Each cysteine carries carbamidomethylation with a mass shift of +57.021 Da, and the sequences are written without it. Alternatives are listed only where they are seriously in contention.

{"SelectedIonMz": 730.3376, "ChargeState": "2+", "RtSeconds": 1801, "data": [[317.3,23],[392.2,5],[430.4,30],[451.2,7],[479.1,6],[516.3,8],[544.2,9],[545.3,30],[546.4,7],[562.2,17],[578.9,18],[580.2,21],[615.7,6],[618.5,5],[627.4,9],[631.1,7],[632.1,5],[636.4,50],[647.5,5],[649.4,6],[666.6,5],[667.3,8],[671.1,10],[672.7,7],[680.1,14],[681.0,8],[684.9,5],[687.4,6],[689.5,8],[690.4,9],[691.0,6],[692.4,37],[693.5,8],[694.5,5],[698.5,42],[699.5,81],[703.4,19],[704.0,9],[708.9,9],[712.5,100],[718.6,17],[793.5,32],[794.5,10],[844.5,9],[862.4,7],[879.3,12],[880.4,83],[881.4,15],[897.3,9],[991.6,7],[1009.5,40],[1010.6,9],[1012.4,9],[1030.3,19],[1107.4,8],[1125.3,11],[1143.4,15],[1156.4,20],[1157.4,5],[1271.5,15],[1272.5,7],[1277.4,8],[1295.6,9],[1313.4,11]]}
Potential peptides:
- TSDM[Oxidation]ESTFDLGLK | almost certain, 99%
Theoretical neutral mass: 1458.6548 Da | Error: +4.0 ppm | Explained intensity: 55% | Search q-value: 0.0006 | Source protein: RuvB-like helicase (Tb04.29M18.640, Q583J3) | Taxon: Trypanosoma brucei
Annotation: {"y3": 317.3, "y4": 430.4, "b4": 451.2, "y5": 545.3, "y5 M+1": 546.4, "b5-H2O": 562.2, "y10++": 578.9, "b5": 580.2, "y11++": 636.4, "b6": 667.3, "y12++": 680.1, "y6": 692.4, "y6 M+1": 693.5, "y7": 793.5, "y7 M+1": 794.5, "y8-H2O": 862.4, "y8": 880.4, "y8 M+1": 881.4, "b8-H2O": 897.3, "y9-H2O": 991.6, "y9": 1009.5, "y9 M+1": 1010.6, "b9-H2O": 1012.4, "b9": 1030.3, "b10": 1143.4, "y10": 1156.4, "y10 M+1": 1157.4, "y11": 1271.5, "y11 M+1": 1272.5, "b12": 1313.4}

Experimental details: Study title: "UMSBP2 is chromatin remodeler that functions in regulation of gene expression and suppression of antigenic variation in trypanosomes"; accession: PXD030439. The origin of the sample is Trypanosoma brucei. The protease used was trypsin. Instrument: LTQ Orbitrap, CID. Fragment tolerance: 0.5 m/z.